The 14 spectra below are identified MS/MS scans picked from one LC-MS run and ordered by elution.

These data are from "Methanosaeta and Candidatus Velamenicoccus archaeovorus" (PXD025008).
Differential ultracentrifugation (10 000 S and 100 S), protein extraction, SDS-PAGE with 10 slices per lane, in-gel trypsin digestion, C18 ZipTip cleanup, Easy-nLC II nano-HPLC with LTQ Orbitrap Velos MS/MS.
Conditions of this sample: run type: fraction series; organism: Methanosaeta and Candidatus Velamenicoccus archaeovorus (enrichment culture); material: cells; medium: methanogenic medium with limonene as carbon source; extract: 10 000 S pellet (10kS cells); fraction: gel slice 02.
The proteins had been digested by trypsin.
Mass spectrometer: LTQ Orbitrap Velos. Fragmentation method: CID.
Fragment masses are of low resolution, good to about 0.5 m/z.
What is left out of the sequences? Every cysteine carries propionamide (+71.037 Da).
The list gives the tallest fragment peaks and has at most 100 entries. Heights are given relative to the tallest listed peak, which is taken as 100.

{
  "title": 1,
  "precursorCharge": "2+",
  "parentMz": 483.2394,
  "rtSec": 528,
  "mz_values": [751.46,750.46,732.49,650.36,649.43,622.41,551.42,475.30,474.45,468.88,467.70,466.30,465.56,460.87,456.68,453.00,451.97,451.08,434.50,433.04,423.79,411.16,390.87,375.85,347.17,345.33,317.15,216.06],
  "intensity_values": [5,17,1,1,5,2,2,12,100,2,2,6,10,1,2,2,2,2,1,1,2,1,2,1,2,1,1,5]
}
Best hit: TNTCQSLK
Reliability: 99%
Bonds covered: 3 of 7
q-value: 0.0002
Observed mass: 964.464 Da
Order not shown by the fragments: T1-N2, C4-Q5, S6-K8
Interpreted peaks:
| m/z | ion |
|---|---|
| 347.17 | y3 |
| 649.43 | y5 |
| 750.46 | y6 |
| 216.06 | b2 |
| 474.45 | precursor-H2O^2 |
| 650.36 | y5+i |
| 751.46 | y6+i |

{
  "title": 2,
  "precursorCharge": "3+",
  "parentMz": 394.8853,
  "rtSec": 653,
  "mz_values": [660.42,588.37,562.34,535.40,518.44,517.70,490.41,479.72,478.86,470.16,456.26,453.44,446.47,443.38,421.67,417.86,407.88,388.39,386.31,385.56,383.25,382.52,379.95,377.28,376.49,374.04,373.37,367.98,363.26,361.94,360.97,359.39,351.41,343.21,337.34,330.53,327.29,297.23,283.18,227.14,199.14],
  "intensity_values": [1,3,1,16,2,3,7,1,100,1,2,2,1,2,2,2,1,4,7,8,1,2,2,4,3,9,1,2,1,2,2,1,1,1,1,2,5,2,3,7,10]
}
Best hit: IIAAHQQM[Oxidation]VR
Reliability: 95%
Bonds covered: 3 of 9
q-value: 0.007
Observed mass: 1181.634 Da
Order not shown by the fragments: A4-R10
Interpreted peaks:
| m/z | ion |
|---|---|
| 443.38 | y7^2 |
| 478.86 | y8^2 |
| 535.40 | y9^2 |
| 227.14 | b2 |
| 199.14 | a2 |

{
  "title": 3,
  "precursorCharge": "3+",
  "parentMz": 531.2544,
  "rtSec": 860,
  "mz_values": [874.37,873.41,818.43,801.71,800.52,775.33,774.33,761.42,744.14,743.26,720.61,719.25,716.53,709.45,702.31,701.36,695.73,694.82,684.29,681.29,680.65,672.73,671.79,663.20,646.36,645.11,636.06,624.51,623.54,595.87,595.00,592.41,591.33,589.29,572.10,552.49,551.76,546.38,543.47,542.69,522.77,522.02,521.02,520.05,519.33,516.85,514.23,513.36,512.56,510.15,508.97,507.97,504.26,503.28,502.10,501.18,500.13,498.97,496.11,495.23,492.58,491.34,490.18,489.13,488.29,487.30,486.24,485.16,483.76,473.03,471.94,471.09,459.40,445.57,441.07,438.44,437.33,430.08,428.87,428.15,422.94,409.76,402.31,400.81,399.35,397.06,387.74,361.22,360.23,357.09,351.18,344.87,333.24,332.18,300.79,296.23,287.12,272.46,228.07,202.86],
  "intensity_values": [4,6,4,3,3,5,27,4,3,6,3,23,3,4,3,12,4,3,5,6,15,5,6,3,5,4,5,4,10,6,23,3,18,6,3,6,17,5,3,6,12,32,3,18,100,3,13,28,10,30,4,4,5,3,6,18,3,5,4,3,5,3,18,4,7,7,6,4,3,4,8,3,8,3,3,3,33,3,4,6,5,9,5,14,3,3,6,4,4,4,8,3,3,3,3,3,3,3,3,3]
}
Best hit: RAMETGQVQTGEER
Reliability: 99%
Bonds covered: 8 of 13
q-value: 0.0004
Observed mass: 1590.741 Da
Order not shown by the fragments: R1-A2, M3-E4, G11-R14
Interpreted peaks:
| m/z | ion |
|---|---|
| 490.18 | y4 |
| 591.33 | y5 |
| 719.25 | y6 |
| 818.43 | y7 |
| 409.76 | y7^2 |
| 228.07 | b2 |
| 488.29 | b4 |
| 589.29 | b5 |
| 646.36 | b6 |
| 774.33 | b7 |
| 873.41 | b8 |
| 437.33 | b8^2 |
| 501.18 | b9^2 |
| 551.76 | b10^2 |
| 701.36 | y6-H2O |
| 400.81 | y7-H2O^2 |
| 491.34 | y4+i |
| 592.41 | y5+i |
| 775.33 | b7+i |
| 874.37 | b8+i |

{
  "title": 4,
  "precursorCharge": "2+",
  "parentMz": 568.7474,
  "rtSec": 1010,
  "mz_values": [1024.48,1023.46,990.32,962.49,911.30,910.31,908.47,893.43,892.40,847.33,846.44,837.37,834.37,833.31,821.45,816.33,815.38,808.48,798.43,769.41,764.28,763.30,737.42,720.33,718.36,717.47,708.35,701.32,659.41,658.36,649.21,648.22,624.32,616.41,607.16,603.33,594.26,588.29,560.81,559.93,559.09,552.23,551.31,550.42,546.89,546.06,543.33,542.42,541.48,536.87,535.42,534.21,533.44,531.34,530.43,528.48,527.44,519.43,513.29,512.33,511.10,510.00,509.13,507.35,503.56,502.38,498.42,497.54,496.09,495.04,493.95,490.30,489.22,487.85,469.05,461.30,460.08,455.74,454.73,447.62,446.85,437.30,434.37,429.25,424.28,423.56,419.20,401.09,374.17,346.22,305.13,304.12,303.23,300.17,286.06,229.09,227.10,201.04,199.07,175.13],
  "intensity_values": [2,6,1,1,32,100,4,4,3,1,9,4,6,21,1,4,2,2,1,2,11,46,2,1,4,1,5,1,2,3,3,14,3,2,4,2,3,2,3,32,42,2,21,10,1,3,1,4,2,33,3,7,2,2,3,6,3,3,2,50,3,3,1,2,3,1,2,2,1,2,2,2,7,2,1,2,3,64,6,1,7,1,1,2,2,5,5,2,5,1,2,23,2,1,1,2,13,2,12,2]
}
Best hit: ILM[Oxidation]DNDDER
Reliability: 99%
Bonds covered: 8 of 8
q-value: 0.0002
Observed mass: 1135.480 Da
Order not shown by the fragments: none
Interpreted peaks:
| m/z | ion |
|---|---|
| 175.13 | y1 |
| 304.12 | y2 |
| 419.20 | y3 |
| 534.21 | y4 |
| 648.22 | y5 |
| 763.30 | y6 |
| 910.31 | y7 |
| 455.74 | y7^2 |
| 1023.46 | y8 |
| 512.33 | y8^2 |
| 227.10 | b2 |
| 374.17 | b3 |
| 489.22 | b4 |
| 718.36 | b6 |
| 833.31 | b7 |
| 815.38 | b7-H2O |
| 816.33 | b7-NH3 |
| 199.07 | a2 |
| 490.30 | b4+i |
| 649.21 | y5+i |
| 764.28 | y6+i |
| 834.37 | b7+i |
| 911.30 | y7+i |
| 1024.48 | y8+i |

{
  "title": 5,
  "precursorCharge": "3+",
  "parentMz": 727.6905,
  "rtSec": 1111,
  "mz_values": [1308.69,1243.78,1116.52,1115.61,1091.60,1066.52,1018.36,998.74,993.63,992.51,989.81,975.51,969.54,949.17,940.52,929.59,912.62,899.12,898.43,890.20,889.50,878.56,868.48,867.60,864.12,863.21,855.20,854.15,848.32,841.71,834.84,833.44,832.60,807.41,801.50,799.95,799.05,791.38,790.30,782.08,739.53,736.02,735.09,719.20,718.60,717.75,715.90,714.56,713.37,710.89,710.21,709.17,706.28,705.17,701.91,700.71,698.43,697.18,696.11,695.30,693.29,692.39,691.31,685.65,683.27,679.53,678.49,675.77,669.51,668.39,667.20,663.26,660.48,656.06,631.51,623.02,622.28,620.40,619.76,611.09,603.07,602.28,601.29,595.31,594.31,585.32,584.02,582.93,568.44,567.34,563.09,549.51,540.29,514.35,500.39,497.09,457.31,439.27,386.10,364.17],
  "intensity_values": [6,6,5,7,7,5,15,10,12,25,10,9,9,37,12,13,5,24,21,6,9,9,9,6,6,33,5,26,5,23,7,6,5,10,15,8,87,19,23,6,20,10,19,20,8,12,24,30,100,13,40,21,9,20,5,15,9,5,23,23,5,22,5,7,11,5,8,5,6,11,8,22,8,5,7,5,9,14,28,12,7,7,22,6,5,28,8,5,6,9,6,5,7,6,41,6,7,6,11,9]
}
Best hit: GQVTAGAQPQQGEQAETPQQK
Reliability: 99%
Bonds covered: 14 of 20
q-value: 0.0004
Observed mass: 2180.050 Da
Order not shown by the fragments: G1-Q2, P9-Q10, G12-E13, A15-E16, P18-Q20
Interpreted peaks:
| m/z | ion |
|---|---|
| 500.39 | y4 |
| 601.29 | y5 |
| 801.50 | y7 |
| 929.59 | y8 |
| 1115.61 | y10 |
| 1243.78 | y11 |
| 622.28 | y11^2 |
| 735.09 | y13^2 |
| 799.05 | y14^2 |
| 863.21 | y16^2 |
| 898.43 | y17^2 |
| 949.17 | y18^2 |
| 998.74 | y19^2 |
| 457.31 | b5 |
| 514.35 | b6 |
| 585.32 | b7 |
| 713.37 | b8 |
| 1066.52 | b11 |
| 841.71 | b17^2 |
| 1018.36 | b20^2 |
| 439.27 | b5-H2O |
| 567.34 | b7-H2O |
| 695.30 | b8-H2O |
| 602.28 | y5+i |
| 714.56 | b8+i |
| 1116.52 | y10+i |

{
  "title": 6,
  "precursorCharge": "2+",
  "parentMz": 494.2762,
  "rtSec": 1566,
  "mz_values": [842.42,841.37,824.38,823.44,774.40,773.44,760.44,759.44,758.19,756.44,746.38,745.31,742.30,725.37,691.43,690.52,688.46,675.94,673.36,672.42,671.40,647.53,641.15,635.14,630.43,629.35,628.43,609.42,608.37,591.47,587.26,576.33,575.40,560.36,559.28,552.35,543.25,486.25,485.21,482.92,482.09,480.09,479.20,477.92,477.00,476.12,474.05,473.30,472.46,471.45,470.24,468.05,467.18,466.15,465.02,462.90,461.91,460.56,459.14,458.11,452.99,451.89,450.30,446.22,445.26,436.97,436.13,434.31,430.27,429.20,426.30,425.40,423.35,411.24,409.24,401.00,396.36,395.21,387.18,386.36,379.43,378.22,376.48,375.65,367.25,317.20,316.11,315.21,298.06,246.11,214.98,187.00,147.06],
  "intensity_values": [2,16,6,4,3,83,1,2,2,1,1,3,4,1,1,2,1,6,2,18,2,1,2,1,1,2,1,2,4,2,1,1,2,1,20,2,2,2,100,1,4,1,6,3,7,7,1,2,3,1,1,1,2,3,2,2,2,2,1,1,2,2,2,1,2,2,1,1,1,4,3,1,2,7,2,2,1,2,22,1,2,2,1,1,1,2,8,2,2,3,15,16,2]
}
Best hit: DVTLNQAVK
Reliability: 99%
Bonds covered: 7 of 8
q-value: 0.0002
Observed mass: 986.538 Da
Order not shown by the fragments: D1-V2
Interpreted peaks:
| m/z | ion |
|---|---|
| 246.11 | y2 |
| 445.26 | y4 |
| 559.28 | y5 |
| 672.42 | y6 |
| 773.44 | y7 |
| 387.18 | y7^2 |
| 214.98 | b2 |
| 316.11 | b3 |
| 429.20 | b4 |
| 671.40 | b6 |
| 742.30 | b7 |
| 841.37 | b8 |
| 411.24 | b4-H2O |
| 823.44 | b8-H2O |
| 824.38 | b8-NH3 |
| 187.00 | a2 |
| 485.21 | precursor-H2O^2 |
| 430.27 | b4+i |
| 560.36 | y5+i |
| 673.36 | y6+i |
| 774.40 | y7+i |
| 842.42 | b8+i |

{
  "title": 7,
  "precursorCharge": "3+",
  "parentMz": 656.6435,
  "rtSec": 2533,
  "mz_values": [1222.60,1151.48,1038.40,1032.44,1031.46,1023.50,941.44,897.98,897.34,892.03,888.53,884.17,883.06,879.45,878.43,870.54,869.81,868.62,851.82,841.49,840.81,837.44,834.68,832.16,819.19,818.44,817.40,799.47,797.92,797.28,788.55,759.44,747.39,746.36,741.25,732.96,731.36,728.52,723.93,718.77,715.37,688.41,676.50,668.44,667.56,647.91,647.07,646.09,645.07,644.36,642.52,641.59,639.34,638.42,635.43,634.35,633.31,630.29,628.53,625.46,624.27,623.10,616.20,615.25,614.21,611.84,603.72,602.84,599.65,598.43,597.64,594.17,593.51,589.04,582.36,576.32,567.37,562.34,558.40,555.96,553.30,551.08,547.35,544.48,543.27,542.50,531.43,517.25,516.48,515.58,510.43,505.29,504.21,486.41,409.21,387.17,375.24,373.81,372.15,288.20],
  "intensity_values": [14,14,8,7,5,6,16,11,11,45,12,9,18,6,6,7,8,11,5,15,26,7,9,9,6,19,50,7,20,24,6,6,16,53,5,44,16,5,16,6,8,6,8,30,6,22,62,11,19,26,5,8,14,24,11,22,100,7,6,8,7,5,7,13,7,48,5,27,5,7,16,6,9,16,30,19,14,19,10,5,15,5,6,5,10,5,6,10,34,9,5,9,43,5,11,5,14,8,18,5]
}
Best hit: GQDYEDKDSIALEESIR
Reliability: 99%
Bonds covered: 11 of 16
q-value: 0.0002
Observed mass: 1966.909 Da
Order not shown by the fragments: G1-Q2, Y4-E5, D6-S9
Interpreted peaks:
| m/z | ion |
|---|---|
| 288.20 | y2 |
| 375.24 | y3 |
| 504.21 | y4 |
| 633.31 | y5 |
| 746.36 | y6 |
| 817.40 | y7 |
| 409.21 | y7^2 |
| 688.41 | y12^2 |
| 834.68 | y14^2 |
| 892.03 | y15^2 |
| 1038.40 | b9 |
| 1151.48 | b10 |
| 576.32 | b10^2 |
| 1222.60 | b11 |
| 611.84 | b11^2 |
| 668.44 | b12^2 |
| 732.96 | b13^2 |
| 797.28 | b14^2 |
| 840.81 | b15^2 |
| 897.34 | b16^2 |
| 615.25 | y5-H2O |
| 799.47 | y7-H2O |
| 602.84 | b11-H2O^2 |
| 723.93 | b13-H2O^2 |
| 888.53 | b16-H2O^2 |
| 505.29 | y4+i |
| 634.35 | y5+i |
| 747.39 | y6+i |
| 818.44 | y7+i |

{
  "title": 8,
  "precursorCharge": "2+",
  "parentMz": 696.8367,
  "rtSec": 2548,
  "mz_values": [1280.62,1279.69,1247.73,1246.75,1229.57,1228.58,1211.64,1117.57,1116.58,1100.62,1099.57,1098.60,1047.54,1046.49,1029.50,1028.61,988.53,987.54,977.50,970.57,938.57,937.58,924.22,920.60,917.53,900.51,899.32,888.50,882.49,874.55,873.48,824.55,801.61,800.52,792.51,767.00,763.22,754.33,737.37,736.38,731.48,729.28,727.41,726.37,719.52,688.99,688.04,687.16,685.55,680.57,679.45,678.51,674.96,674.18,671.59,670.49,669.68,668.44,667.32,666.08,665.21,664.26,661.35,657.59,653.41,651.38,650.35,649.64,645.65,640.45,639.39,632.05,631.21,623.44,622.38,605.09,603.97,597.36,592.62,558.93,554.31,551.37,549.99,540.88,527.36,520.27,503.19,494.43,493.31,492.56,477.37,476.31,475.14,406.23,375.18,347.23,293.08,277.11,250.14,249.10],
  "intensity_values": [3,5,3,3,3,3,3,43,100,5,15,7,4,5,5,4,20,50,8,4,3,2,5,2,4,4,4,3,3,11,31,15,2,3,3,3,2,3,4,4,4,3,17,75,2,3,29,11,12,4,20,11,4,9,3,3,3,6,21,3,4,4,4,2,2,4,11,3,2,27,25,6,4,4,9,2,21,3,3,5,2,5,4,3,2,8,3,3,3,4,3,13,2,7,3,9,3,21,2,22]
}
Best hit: LYENFSYETVK
Reliability: 99%
Bonds covered: 9 of 10
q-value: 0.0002
Observed mass: 1391.659 Da
Order not shown by the fragments: T9-V10
Interpreted peaks:
| m/z | ion |
|---|---|
| 347.23 | y3 |
| 476.31 | y4 |
| 639.39 | y5 |
| 726.37 | y6 |
| 873.48 | y7 |
| 987.54 | y8 |
| 1116.58 | y9 |
| 1279.69 | y10 |
| 640.45 | y10^2 |
| 277.11 | b2 |
| 406.23 | b3 |
| 520.27 | b4 |
| 667.32 | b5 |
| 754.33 | b6 |
| 917.53 | b7 |
| 1046.49 | b8 |
| 1246.75 | b10 |
| 622.38 | y5-NH3 |
| 1098.60 | y9-H2O |
| 1099.57 | y9-NH3 |
| 503.19 | b4-NH3 |
| 650.35 | b5-NH3 |
| 736.38 | b6-H2O |
| 737.37 | b6-NH3 |
| 1029.50 | b8-NH3 |
| 1228.58 | b10-H2O |
| 1229.57 | b10-NH3 |
| 249.10 | a2 |
| 688.04 | precursor-H2O^2 |
| 477.37 | y4+i |
| 623.44 | y5-NH3+i |
| 651.38 | b5-NH3+i |
| 668.44 | b5+i |
| 727.41 | y6+i |
| 874.55 | y7+i |
| 988.53 | y8+i |
| 1047.54 | b8+i |
| 1100.62 | y9-NH3+i |
| 1117.57 | y9+i |
| 1247.73 | b10+i |
| 1280.62 | y10+i |

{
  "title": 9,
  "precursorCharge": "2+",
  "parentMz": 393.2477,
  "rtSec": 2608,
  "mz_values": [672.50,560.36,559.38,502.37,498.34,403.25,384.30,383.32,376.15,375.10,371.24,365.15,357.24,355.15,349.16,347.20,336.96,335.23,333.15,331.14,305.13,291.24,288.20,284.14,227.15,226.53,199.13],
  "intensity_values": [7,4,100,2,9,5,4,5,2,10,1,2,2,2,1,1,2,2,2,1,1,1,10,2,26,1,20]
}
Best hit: ILGVDIR
Reliability: 99%
Bonds covered: 4 of 6
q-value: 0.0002
Observed mass: 784.481 Da
Order not shown by the fragments: G3-V4, I6-R7
Interpreted peaks:
| m/z | ion |
|---|---|
| 288.20 | y2 |
| 403.25 | y3 |
| 559.38 | y5 |
| 672.50 | y6 |
| 227.15 | b2 |
| 383.32 | b4 |
| 498.34 | b5 |
| 199.13 | a2 |
| 560.36 | y5+i |

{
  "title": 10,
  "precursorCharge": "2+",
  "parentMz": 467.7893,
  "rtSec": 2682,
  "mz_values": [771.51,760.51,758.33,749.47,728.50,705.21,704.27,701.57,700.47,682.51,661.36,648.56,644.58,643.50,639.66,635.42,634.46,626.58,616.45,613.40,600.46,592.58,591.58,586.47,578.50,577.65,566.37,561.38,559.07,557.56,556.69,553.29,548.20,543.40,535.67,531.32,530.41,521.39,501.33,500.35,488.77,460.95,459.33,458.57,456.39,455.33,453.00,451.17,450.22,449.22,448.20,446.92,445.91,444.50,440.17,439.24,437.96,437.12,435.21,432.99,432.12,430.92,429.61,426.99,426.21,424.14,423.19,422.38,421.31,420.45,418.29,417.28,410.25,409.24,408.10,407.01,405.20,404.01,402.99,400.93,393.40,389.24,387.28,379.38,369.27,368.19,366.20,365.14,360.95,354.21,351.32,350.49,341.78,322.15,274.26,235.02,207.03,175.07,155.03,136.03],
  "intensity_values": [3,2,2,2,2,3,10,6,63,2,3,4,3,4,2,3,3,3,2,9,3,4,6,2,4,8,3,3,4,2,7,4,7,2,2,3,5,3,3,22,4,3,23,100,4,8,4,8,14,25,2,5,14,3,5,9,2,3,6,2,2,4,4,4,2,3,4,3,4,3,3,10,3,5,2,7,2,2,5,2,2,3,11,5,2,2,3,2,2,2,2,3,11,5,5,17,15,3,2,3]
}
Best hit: YASILLVR
Reliability: 99%
Bonds covered: 7 of 7
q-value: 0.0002
Observed mass: 933.564 Da
Order not shown by the fragments: none
Interpreted peaks:
| m/z | ion |
|---|---|
| 175.07 | y1 |
| 274.26 | y2 |
| 387.28 | y3 |
| 500.35 | y4 |
| 613.40 | y5 |
| 700.47 | y6 |
| 771.51 | y7 |
| 235.02 | b2 |
| 322.15 | b3 |
| 435.21 | b4 |
| 548.20 | b5 |
| 661.36 | b6 |
| 760.51 | b7 |
| 369.27 | y3-H2O |
| 341.78 | y6-H2O^2 |
| 417.28 | b4-H2O |
| 207.03 | a2 |
| 458.57 | precursor-H2O^2 |
| 418.29 | b4-H2O+i |
| 501.33 | y4+i |
| 701.57 | y6+i |

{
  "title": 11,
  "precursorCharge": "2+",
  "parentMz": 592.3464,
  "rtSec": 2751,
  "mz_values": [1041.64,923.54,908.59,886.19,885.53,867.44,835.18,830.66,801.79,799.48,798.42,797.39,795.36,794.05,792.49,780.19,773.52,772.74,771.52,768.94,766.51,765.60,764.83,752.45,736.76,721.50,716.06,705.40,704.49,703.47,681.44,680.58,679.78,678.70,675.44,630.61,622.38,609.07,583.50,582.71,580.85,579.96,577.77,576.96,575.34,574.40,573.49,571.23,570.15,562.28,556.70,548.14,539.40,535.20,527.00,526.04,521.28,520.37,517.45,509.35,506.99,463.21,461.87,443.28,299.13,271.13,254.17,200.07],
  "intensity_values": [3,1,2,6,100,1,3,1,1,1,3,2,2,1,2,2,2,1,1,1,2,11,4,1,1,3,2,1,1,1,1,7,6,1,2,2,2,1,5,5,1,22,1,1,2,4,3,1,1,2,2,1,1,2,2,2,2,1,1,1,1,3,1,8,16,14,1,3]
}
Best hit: AAGVPIIVAMNK
Reliability: 99%
Bonds covered: 5 of 11
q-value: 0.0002
Observed mass: 1182.678 Da
Order not shown by the fragments: P5-I7, A9-K12
Interpreted peaks:
| m/z | ion |
|---|---|
| 463.21 | y4 |
| 562.28 | y5 |
| 885.53 | y8 |
| 443.28 | y8^2 |
| 1041.64 | y10 |
| 200.07 | b3 |
| 299.13 | b4 |
| 721.50 | b8 |
| 271.13 | a4 |
| 583.50 | precursor-H2O^2 |

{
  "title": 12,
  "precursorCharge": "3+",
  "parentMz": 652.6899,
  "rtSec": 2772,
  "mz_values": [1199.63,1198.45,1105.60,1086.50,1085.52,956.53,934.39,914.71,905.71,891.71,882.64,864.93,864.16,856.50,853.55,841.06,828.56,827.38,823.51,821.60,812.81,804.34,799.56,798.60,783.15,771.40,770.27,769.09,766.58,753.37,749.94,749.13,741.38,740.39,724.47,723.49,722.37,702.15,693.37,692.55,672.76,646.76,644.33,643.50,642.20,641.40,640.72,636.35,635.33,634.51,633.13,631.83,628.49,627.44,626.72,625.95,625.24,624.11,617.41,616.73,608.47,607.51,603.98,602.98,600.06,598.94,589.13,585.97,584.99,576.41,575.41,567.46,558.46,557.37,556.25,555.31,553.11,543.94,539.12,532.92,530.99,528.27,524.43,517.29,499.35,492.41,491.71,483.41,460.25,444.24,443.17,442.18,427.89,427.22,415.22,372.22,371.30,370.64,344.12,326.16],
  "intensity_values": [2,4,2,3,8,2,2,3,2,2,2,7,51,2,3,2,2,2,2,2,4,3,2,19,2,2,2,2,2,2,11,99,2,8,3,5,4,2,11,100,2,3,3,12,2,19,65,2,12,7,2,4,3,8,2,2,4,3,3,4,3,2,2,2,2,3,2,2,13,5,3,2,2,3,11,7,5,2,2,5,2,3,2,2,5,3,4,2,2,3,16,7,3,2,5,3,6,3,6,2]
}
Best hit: QTMVISQGEEILQKPVR
Reliability: 99%
Bonds covered: 10 of 16
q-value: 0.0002
Observed mass: 1955.048 Da
Order not shown by the fragments: S6-Q7, G8-E10, P15-R17
Interpreted peaks:
| m/z | ion |
|---|---|
| 371.30 | y3 |
| 499.35 | y4 |
| 627.44 | y5 |
| 853.55 | y7 |
| 584.99 | y10^2 |
| 692.55 | y12^2 |
| 749.13 | y13^2 |
| 798.60 | y14^2 |
| 864.16 | y15^2 |
| 914.71 | y16^2 |
| 443.17 | b4-NH3 |
| 555.31 | b5-H2O |
| 643.50 | b6-NH3 |
| 1085.52 | b10-H2O |
| 556.25 | y9^2 or b5-NH3 |
| 444.24 | b4-NH3+i |
| 628.49 | y5+i |
| 644.33 | b6-NH3+i |
| 1086.50 | b10-H2O+i |

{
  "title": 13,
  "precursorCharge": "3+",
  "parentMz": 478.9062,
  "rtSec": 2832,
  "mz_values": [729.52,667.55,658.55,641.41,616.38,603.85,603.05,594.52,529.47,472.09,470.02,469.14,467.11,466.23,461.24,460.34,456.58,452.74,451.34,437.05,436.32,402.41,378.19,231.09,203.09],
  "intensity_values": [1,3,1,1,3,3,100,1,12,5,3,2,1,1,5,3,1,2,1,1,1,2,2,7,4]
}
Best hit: TEFVSMVSHELR
Reliability: 90%
Bonds covered: 3 of 11
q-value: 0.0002
Observed mass: 1433.697 Da
Order not shown by the fragments: V4-R12
Interpreted peaks:
| m/z | ion |
|---|---|
| 529.47 | y9^2 |
| 603.05 | y10^2 |
| 667.55 | y11^2 |
| 231.09 | b2 |
| 203.09 | a2 |

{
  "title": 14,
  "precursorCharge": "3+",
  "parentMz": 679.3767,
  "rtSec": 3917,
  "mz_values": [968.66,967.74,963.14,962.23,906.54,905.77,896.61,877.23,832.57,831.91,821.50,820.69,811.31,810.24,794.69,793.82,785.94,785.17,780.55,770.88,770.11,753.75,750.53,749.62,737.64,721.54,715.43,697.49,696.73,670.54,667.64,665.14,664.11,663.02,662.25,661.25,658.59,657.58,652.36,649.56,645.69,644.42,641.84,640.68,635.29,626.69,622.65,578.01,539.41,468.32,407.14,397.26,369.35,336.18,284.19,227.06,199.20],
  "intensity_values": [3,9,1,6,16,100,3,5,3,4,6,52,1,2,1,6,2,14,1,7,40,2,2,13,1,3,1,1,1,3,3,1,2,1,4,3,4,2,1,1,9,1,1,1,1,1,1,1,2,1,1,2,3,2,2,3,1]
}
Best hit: ILGIAAPFGHDASAALLVDGK
Reliability: 99%
Bonds covered: 7 of 20
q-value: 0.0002
Observed mass: 2035.108 Da
Order not shown by the fragments: P7-A14, A15-K21
Interpreted peaks:
| m/z | ion |
|---|---|
| 749.62 | y15^2 |
| 785.17 | y16^2 |
| 820.69 | y17^2 |
| 877.23 | y18^2 |
| 905.77 | y19^2 |
| 962.23 | y20^2 |
| 227.06 | b2 |
| 284.19 | b3 |
| 661.25 | b14^2 |
| 896.61 | y19-H2O^2 |
| 369.35 | a4 |